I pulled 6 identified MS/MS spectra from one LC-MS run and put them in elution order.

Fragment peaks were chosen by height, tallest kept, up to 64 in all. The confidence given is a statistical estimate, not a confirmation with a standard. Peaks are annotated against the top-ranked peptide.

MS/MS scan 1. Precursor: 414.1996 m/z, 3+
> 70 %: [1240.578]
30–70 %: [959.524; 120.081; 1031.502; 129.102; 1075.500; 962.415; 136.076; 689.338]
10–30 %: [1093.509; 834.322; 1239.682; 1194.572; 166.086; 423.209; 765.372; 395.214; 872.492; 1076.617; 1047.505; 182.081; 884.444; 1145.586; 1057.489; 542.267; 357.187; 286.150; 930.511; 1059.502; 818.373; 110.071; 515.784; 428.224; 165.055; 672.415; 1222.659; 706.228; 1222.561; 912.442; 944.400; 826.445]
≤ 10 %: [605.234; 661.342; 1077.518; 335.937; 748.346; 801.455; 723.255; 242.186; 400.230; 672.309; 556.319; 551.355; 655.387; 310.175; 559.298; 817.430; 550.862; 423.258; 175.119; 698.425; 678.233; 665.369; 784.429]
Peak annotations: imm(H) = 110.07, imm(F) = 120.08, imm(Y) = 136.08, y1 = 182.08, b2 = 286.15, a3 = 395.21, b3 = 423.21, y5-NH3 = 672.31, y5 = 689.34, b6-NH3 = 748.35, b6 = 765.37, y6 = 818.37, a7 = 884.44, b7 = 912.44, b8 = 1059.50, prec = 1240.58
Interpretation: REHEGRFFY, firm
Error: -1.2 ppm; Source protein: Nucleoside diphosphate kinase 6 (NME6, O75414); Position in protein: 61-69; Precursor neutral mass: 1239.577 Da

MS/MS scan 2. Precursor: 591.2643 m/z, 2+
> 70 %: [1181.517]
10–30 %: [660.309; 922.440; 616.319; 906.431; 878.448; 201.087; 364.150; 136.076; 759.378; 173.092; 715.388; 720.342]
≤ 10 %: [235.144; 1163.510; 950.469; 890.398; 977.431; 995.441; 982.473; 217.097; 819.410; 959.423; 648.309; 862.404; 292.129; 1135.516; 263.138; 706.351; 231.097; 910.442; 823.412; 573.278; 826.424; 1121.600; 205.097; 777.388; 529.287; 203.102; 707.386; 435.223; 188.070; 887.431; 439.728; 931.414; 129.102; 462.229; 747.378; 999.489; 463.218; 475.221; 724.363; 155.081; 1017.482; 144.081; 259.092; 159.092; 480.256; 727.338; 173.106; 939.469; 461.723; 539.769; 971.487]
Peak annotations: imm(Y) = 136.08, imm(W) = 159.09, y1 = 205.10, y2 = 292.13, b6 = 727.34, y6 = 826.42, a7 = 862.40, b7 = 890.40, b8-H2O = 959.42, b8 = 977.43, prec = 1181.52
Interpretation: (-17.03)-QEDRKSYSW, good
Error: -0.7 ppm; Source protein: Acyltransferase PGAP2 (PGAP2, Q9UHJ9); Position in protein: 174-182; Precursor neutral mass: 1180.514 Da

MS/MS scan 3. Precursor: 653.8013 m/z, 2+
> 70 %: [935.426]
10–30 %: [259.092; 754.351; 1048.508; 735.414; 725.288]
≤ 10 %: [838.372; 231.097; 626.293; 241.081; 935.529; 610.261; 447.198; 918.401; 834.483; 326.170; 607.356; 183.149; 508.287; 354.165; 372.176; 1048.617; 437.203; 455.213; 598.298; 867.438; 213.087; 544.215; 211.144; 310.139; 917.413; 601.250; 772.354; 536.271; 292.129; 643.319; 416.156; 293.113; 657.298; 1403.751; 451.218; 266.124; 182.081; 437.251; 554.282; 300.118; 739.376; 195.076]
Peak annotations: y1 = 182.08, internal-LP-CO = 183.15, internal-LP = 211.14, a2 = 231.10, b2-H2O = 241.08, b2 = 259.09, internal-HQ = 266.12, y2-H2O = 292.13, y2-NH3 = 293.11, y2 = 310.14, internal-PLD = 326.17, b3-H2O = 354.17, b3 = 372.18, internal-DYH = 416.16, y3 = 447.20, b4-H2O = 451.22, internal-DYHQ = 544.22, y4 = 610.26, internal-PLDYH = 626.29, y5 = 725.29, internal-PLDYHQ = 754.35, y6 = 838.37, y7-H2O = 917.41, y7-NH3 = 918.40, y7 = 935.43, y8 = 1048.51
Interpretation: EELPLDYHQY, firm
Error: +0.2 ppm; Source protein: Coiled-coil domain-containing protein 15 (CCDC15, Q0P6D6); Position in protein: 690-699; Precursor neutral mass: 1305.588 Da
Likely interfering peptide: EELTVQVARVY, 2+, precursor 653.85. Ions: y3 = 437.25, y4 = 508.29, y5 = 607.36, y6 = 735.41, y7 = 834.48, y8 = 935.53, y9 = 1048.62

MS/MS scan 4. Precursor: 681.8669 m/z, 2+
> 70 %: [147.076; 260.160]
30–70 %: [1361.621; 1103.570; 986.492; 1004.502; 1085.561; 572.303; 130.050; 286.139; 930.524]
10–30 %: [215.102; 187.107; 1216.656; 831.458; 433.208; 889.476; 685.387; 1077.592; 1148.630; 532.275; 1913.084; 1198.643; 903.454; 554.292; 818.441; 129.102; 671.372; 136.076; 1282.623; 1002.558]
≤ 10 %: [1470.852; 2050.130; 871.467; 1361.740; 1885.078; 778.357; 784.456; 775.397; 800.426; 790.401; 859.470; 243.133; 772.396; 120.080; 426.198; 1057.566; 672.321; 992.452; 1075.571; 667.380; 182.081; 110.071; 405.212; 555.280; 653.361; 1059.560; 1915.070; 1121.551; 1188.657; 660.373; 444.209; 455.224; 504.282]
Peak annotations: imm(F) = 120.08, y1-NH3 = 130.05, y1 = 147.08, a2 = 187.11, b2 = 215.10, y2-NH3 = 243.13, y2 = 260.16, b3 = 286.14, a4 = 405.21, b4 = 433.21, internal-DQTV = 444.21, a5 = 504.28, b5 = 532.28, b6 = 660.37, b7 = 775.40, y7 = 831.46, b8 = 903.45, y8 = 930.52, b9-H2O = 986.49, b9 = 1004.50, a10 = 1075.57, y9 = 1077.59, b10-H2O = 1085.56, b10 = 1103.57, y10 = 1148.63, a11 = 1188.66, b11-H2O = 1198.64, b11 = 1216.66
Interpretation: DVAFVKDQTVIQ, firm
Error: +0.1 ppm; Source protein: Serotransferrin (TF, Q29443); Position in protein: 555-566; Precursor neutral mass: 1361.719 Da

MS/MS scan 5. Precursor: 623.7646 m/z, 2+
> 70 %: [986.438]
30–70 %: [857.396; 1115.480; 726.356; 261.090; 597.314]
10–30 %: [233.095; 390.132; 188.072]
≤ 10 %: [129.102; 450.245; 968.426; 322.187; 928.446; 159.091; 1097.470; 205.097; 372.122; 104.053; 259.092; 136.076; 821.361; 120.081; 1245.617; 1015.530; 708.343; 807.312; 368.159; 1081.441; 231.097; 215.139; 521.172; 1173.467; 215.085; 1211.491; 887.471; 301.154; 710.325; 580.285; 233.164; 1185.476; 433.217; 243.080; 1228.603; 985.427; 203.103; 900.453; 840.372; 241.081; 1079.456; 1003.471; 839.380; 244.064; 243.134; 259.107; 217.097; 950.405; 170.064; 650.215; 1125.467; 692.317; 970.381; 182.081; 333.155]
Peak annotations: imm(M) = 104.05, imm(F) = 120.08, internal-EE-CO = 231.10, a2 = 233.10, internal-EE-H2O = 241.08, b2-H2O = 243.08, internal-EE = 259.09, b2 = 261.09, y2 = 322.19, b3-H2O = 372.12, b3 = 390.13, y3-NH3 = 433.22, y3 = 450.25, b4 = 521.17, y4-NH3 = 580.29, y4 = 597.31, b5 = 650.22, y5-H2O = 708.34, y5 = 726.36, y6-H2O = 839.38, y6-NH3 = 840.37, y6 = 857.40, y7-H2O = 968.43, y7 = 986.44, b8 = 1081.44, y8-H2O = 1097.47, y8 = 1115.48
Interpretation: MEEMEFQRF, firm
Error: -0.9 ppm; Source protein: DNA polymerase epsilon subunit 3 (POLE3, Q9NRF9); Position in protein: 73-81; Precursor neutral mass: 1245.515 Da

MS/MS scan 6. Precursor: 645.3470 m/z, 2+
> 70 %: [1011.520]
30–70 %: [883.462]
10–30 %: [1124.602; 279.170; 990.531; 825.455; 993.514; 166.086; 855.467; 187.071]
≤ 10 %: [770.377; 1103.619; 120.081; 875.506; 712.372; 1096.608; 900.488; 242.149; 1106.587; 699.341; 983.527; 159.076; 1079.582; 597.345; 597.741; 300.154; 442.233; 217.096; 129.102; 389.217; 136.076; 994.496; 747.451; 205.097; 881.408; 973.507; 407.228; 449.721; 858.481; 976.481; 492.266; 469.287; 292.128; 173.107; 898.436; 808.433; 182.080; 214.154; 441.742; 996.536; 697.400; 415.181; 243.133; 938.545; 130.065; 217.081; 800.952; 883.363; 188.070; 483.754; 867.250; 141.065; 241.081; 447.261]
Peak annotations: imm(F) = 120.08, a2 = 159.08, y1 = 166.09, b2 = 187.07, internal-LQ-CO = 214.15, internal-LQ = 242.15, internal-EL = 243.13, y2 = 279.17, b3 = 300.15, y3-H2O = 389.22, y3 = 407.23, b4 = 415.18, b8++ = 442.23, internal-QRAL = 469.29, b6 = 699.34, y6 = 747.45, b7 = 770.38, a8 = 855.47, y7-NH3 = 858.48, y7 = 875.51, b8 = 883.46, y8-NH3 = 973.51, a9 = 983.53, y8 = 990.53, b9-H2O = 993.51, b9-NH3 = 994.50, b9 = 1011.52, a10 = 1096.61, y9 = 1103.62, b10-H2O = 1106.59, b10 = 1124.60
Interpretation: GELDQRALQLF, firm
Error: +1.5 ppm; Source protein: Midasin (MDN1, Q9NU22); Position in protein: 3514-3524; Precursor neutral mass: 1288.679 Da

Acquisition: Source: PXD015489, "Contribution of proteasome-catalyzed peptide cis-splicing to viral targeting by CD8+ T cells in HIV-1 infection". The sample analysed here came from Homo sapiens. Cells lysed, HLA-I complexes immunoprecipitated with W6/32, peptides acid-eluted, RP-HPLC fractionated (odd/even pools without beta2-microglobulin), label-free LC-MS/MS on Orbitrap Fusion Lumos with de novo sequencing. The peptides under study were measured in the absence of a protease digestion step. Spectra were acquired on Orbitrap Fusion Lumos.